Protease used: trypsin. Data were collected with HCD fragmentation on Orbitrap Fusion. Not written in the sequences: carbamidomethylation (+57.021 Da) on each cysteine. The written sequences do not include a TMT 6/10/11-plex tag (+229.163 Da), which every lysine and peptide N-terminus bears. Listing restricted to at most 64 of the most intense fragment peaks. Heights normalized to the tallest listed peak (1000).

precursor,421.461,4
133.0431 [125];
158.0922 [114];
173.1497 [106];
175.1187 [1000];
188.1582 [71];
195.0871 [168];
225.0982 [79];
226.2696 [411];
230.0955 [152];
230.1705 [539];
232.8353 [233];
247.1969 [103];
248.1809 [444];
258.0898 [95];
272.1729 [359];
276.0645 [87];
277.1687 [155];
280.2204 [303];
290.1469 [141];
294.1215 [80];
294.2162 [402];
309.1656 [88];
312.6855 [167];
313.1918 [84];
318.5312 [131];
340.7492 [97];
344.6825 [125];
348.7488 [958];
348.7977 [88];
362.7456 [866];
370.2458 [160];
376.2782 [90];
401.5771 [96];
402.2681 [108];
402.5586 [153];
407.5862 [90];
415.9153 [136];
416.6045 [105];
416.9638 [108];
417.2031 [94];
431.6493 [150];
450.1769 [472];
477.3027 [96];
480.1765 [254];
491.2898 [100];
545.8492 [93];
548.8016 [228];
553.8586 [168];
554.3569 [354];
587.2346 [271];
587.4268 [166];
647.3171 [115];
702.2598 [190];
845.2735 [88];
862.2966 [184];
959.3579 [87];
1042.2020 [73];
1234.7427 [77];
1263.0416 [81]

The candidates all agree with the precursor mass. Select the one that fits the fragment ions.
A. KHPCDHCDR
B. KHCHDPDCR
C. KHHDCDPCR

KHPCDHCDR, option A. b and y ions matched to peaks: 15 for A, 7 for B and 6 for C.

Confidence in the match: 99%
Peak identities:
y1 175.12
b2++ 362.75
intact tag 230.17
y3 450.18
b1++ 294.22
y4 587.23
y7++ 480.18
b5++ 548.80
y5 702.26
y6 862.30
b1 587.43
internal-PC-CO 230.10
y6++ 431.65
y2 290.15
immonium C(cam) 133.04
y1-NH3 158.09
b3-H2O++ 402.27
prec-H2O++++ 416.96
b4++ 491.29
internal-PC 258.09
prec-NH3++++ 417.20
y6-NH3 845.27
y7 959.36
internal-CD 276.06
y4++ 294.12